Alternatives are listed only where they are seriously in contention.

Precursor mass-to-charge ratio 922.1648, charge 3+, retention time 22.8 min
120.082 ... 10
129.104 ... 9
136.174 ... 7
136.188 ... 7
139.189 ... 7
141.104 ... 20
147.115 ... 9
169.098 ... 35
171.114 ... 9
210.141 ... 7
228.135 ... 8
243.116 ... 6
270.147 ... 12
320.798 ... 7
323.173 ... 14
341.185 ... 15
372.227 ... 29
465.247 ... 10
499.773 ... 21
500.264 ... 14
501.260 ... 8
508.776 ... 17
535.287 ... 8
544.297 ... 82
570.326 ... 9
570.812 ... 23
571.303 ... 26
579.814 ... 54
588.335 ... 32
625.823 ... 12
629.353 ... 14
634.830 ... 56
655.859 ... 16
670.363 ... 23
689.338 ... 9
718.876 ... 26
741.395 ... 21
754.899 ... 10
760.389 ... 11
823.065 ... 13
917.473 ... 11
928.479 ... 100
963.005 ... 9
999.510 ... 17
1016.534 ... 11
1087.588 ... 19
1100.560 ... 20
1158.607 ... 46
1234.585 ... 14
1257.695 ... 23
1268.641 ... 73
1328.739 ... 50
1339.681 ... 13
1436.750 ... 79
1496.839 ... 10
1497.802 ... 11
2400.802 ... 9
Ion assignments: 147.115 is y1; 372.227 is y3; 501.260 is y4; 689.338 is y6; 760.389 is y7; 928.479 is y9; 999.510 is y10; 500.264 is y10^2; 1100.560 is y11; 1268.641 is y13; 634.830 is y13^2; 1339.681 is y14; 1436.750 is y15; 718.876 is y15^2; 588.335 is b6; 1016.534 is b10; 508.776 is b10^2; 1087.588 is b11; 544.297 is b11^2; 1158.607 is b12; 579.814 is b12^2; 1257.695 is b13; 629.353 is b13^2; 1328.739 is b14; 1496.839 is b16; 129.104 is y1-H2O; 625.823 is y13-H2O^2; 570.326 is b6-H2O; 571.303 is b6-NH3; 499.773 is b10-H2O^2; 535.287 is b11-H2O^2; 570.812 is b12-H2O^2; 655.859 is b14-H2O^2; 141.104 is internal-AP-CO; 169.098 is internal-AP; 171.114 is internal-VA; 270.147 is internal-ATP; 341.185 is internal-APAT; 120.082 is F immonium
Candidate: KSTVATPPSFAAVAPAPATAPAATSEPQK
Posterior probability: 99%
PTMs: none
Calculated mass: 2763.4443 Da
Mass error: +10.2 ppm
Matched intensity: 84%
Bond coverage: 16 of 28
Protein match: DUF1049 domain-containing protein (C3Y92_10210, A0A4P6I1C9)
Position in protein: 98-126
Neutral mass: 2763.473 Da
Order not shown by the fragments: K1-T6, P7-F10, P17-A18, P21-A22, T24-S25, P27-Q28

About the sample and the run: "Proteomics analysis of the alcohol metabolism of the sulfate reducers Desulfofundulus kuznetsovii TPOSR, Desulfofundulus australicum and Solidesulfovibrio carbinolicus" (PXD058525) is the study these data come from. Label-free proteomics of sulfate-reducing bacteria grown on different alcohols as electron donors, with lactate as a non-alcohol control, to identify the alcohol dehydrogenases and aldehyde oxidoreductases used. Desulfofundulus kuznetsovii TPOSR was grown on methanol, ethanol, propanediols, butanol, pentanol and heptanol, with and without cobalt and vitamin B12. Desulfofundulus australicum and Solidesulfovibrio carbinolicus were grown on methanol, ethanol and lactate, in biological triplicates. Conditions of this sample: material: cells; genotype: wild type; treatment: electron donor: ethanol; dose: 20 mM; medium: sulfate basal medium with cobalt and vitamin B12; time: mid-exponential phase. The proteins had been digested by trypsin. Data were collected with HCD fragmentation on Orbitrap Exploris 480.